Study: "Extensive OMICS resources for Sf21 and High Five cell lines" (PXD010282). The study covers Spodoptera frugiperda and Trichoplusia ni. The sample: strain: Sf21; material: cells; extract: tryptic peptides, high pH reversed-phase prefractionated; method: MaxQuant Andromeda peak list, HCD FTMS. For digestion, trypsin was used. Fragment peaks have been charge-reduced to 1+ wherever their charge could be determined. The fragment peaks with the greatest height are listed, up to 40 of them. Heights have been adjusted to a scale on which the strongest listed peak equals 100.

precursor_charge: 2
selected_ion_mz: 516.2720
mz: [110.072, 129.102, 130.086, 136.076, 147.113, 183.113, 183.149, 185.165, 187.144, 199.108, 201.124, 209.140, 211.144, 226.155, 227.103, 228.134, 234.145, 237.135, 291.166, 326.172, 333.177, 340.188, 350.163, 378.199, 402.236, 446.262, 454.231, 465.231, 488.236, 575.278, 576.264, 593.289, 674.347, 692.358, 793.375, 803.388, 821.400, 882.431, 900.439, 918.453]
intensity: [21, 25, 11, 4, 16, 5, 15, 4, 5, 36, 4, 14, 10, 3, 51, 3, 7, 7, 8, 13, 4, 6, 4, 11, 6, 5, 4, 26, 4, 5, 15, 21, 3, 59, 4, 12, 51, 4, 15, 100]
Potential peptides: {"LPEVQSSGSK": "99%"}
Modifications: none
Formula: C43H74N12O17
Precursor mass error: -0.0 ppm
Protein: Glutaredoxin-3 (LOC118269998, A0A2H1WA34)
Protein positions: 47-56
Neutral mass: 1030.529 Da
Residues whose order the peaks leave open: none
Assignments:
147.113  y1
234.145  y2
291.166  y3
378.199  y4
465.231  y5
593.289  y6
692.358  y7
821.400  y8
918.453  y9
211.144  b2
340.188  b3
129.102  y1-H2O
130.086  y1-NH3
575.278  y6-H2O
576.264  y6-NH3
674.347  y7-H2O
803.388  y8-H2O
900.439  y9-H2O
183.149  a2
199.108  int PE-CO
227.103  int PE
228.134  int VQ
326.172  int PEV
454.231  int PEVQ